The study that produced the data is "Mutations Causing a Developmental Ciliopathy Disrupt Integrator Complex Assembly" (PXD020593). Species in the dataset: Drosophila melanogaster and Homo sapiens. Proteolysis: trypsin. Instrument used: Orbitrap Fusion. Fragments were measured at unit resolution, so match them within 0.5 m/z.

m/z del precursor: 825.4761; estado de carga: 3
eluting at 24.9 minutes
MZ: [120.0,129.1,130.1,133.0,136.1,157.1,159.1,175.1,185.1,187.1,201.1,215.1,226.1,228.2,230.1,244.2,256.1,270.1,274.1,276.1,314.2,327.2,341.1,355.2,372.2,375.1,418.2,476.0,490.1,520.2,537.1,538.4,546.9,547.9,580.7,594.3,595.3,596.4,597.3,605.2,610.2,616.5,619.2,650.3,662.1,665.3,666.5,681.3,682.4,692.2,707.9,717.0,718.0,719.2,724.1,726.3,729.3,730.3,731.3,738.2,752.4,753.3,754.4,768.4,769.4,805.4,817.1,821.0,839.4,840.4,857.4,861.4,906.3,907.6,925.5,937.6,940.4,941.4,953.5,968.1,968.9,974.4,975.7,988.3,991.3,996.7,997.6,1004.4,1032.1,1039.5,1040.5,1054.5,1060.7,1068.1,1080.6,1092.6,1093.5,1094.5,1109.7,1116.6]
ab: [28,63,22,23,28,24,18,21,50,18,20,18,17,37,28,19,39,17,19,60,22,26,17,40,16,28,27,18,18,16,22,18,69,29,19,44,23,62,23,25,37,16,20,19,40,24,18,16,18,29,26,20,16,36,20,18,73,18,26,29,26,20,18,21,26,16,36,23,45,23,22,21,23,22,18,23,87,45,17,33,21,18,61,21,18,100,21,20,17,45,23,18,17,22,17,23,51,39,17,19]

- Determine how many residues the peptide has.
  Number of residues: 24.

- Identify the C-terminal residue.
  K, lysine.

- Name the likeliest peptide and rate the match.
  * AAIVKPVIANDVMLVTSSAPRPPK: near certain, 99%

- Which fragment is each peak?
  {"y1-H2O": 129.1, "y2-H2O": 226.1, "a3": 228.2, "y2": 244.2, "b3": 256.1, "a4": 327.2, "y3": 341.1, "b4": 355.2, "b11++": 546.9, "y5": 594.3, "y5 M+1": 595.3, "b12++": 596.4, "b13++": 662.1, "y6": 665.3, "y7": 752.4, "b15++": 768.4, "y8": 839.4, "y8 M+1": 840.4, "y9": 940.4, "y9 M+1": 941.4, "y19++": 996.7, "y10": 1039.5, "y10 M+1": 1040.5, "y20++": 1060.7, "b11": 1092.6}

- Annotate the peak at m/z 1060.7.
  m/z 1060.7 = y20++; the last 20 residues (KPVIANDVMLVTSSAPRPPK), charge 2+.

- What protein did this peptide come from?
  Coatomer subunit gamma (gammaCOP, Q8I0G5, Drosophila melanogaster), residues 591 to 614 (other genes whose proteins hold it: 1).

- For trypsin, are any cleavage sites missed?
  None.

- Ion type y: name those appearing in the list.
  y2, y3, y5, y6, y7, y8, y9, y10, y19 and y20.